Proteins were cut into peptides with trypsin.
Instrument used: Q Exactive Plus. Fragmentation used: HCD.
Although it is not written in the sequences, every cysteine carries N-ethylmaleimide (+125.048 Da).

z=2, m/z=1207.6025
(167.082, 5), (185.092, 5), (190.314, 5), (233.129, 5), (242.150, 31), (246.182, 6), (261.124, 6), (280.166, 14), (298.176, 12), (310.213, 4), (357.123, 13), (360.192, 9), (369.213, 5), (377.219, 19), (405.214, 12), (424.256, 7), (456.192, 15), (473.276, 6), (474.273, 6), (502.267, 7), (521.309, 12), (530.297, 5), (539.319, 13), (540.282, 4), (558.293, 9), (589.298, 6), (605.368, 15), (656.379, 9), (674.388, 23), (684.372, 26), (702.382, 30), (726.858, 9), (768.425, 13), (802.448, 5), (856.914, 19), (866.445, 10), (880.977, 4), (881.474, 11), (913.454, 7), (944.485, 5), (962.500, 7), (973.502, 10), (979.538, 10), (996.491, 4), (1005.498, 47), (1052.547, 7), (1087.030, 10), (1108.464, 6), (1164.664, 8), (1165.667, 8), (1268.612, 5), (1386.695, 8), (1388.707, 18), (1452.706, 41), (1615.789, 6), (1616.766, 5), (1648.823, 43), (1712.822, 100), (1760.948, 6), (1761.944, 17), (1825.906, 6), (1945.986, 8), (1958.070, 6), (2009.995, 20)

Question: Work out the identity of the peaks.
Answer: int(PS-18) at 167.082, int(PS) at 185.092, int(YP-28) at 233.129, b3 at 242.150, y2 at 246.182, int(YP) at 261.124, int(PSL-18) at 280.166, int(PSL) at 298.176, int(PYV) at 360.192, a4 at 377.219, b4 at 405.214, a5 at 474.273, b5 at 502.267, int(PSLPY) at 558.293, b6 at 589.298, y5 at 605.368, a7 at 674.388, b7-18 at 684.372, b7 at 702.382, y14^2+ at 726.858, y8-64 at 802.448, y16^2+ at 856.914, y8 at 866.445, y17^2+ at 913.454, b9-18 at 944.485, b9 at 962.500, y19-64^2+ at 973.502, y19-18^2+ at 996.491, y19^2+ at 1005.498, y10 at 1052.547, y20^2+ at 1087.030, y12 at 1268.612, y14-64 at 1388.707, y14 at 1452.706, y16-64 at 1648.823, y16 at 1712.822, y17 at 1825.906, y19-64 at 1945.986, y19 at 2009.995

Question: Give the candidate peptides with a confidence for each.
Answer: AGLYPSLPYPSSESVGGM(ox)PYVVK - 99%

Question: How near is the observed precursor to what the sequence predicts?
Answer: Theory gives m/z 1207.6011; the error is then +1.2 ppm.

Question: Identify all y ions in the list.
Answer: y2, y5, y8, y10, y12, y14, y16, y17, y19 and y20.

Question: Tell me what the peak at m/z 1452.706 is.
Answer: The ion observed at m/z 1452.706 is y14. It represents the last 14 residues (PSSESVGGMPYVVK), charge 1+.